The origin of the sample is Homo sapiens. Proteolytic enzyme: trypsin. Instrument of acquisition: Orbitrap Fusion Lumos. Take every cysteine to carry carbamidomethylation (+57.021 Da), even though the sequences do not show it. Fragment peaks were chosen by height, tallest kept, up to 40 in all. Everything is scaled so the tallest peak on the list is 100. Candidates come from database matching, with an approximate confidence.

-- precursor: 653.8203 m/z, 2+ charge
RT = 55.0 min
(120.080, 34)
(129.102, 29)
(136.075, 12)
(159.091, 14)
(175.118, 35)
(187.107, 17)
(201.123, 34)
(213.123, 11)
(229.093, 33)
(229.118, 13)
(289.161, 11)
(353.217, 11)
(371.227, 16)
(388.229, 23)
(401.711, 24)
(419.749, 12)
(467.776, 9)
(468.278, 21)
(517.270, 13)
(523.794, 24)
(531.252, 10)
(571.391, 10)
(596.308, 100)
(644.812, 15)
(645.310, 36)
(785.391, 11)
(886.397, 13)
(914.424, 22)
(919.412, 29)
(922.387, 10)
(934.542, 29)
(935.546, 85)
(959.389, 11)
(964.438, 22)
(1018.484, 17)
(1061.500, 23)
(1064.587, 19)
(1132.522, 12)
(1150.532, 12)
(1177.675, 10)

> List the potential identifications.
DLFEREEVGGR
ID confidence: 0.99
Other candidates: n/a

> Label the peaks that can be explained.
120.080 (immonium F); 175.118 (y1); 201.123 (a2); 229.118 (b2); 289.161 (y3); 388.229 (y4); 401.711 (y7++); 517.270 (y5); 531.252 (y9-NH3++); 596.308 (y10++); 644.812 (precursor-H2O++); 645.310 (precursor-NH3++); 785.391 (y7-NH3); 914.424 (y8-NH3); 919.412 (b7); 1018.484 (b8); 1061.500 (y9-NH3); 1132.522 (b10)

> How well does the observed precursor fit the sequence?
We calculate m/z 653.8229, so the error is -4.0 ppm.

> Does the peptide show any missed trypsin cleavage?
Missed cleavage count: 1; located after R5.

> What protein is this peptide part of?
Prenylcysteine oxidase 1 (PCYOX1, Q9UHG3), residues 64 to 74.